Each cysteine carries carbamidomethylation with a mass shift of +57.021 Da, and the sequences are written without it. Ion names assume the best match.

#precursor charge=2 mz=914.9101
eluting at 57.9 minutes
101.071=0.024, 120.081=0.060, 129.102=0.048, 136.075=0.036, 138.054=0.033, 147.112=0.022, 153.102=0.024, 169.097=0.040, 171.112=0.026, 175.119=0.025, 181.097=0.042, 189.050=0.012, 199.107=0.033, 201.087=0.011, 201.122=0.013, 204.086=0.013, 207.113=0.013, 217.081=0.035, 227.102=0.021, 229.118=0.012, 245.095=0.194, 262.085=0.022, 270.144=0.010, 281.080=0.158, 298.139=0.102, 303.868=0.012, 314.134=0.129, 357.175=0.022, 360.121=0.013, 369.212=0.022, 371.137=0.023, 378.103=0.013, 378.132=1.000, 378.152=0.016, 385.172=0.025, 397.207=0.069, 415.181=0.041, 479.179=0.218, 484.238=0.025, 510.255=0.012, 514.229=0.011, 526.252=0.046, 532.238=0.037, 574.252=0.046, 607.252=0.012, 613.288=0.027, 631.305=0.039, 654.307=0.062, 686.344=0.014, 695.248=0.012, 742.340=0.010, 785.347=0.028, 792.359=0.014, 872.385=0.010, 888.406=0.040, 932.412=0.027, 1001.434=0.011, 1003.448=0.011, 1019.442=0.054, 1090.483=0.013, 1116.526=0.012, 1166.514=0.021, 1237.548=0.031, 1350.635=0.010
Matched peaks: 281.080 y2, 378.132 y3, 479.179 y4, 532.238 b5, 631.305 b6, 888.406 b8, 1019.442 b9, 1166.514 b10, 1237.548 b11, 1350.635 b12, 217.081 y2-64, 314.134 y3-64, 360.121 y3-18, 415.181 y4-64, 574.252 y5-18, 792.359 y7-18, 514.229 b5-18, 742.340 b7-18, 1001.434 b9-18, 207.113 a2, 169.097 internal PA, 171.112 internal TP-28, 181.097 internal TP-18, 199.107 internal TP, 201.087 internal AE, 201.122 internal EV-28, 229.118 internal EV, 245.095 internal PM(ox), 298.139 internal PAE, 357.175 internal VEQ, 385.172 internal SPAE, 397.207 internal PAEV, 526.252 internal PAEVE, 654.307 internal PAEVEQ, 101.071 immonium Q, 120.081 immonium F
Top hit: FSPAEVEQMFALTPM(ox)D, high, 99%
Elemental formula: C81H121N17O27S2
Theoretical neutral mass: 1827.8059 Da
Error: -0.2 ppm
Bonds covered: 9 of 15
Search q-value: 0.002
Precursor neutral mass: 1827.806 Da
Peptide ends: one end was not made by the enzyme
Order not fixed by the main ion series: F1-E5, E7-Q8, M15-D16

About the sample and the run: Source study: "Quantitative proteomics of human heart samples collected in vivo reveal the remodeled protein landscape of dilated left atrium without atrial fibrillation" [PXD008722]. The sample is from Homo sapiens. Sample conditions: material: right atrium biopsy; clinical group: mitral valve regurgitation; fraction: 12. Protease: trypsin. The instrument in this experiment was Q Exactive; ions were fragmented by HCD.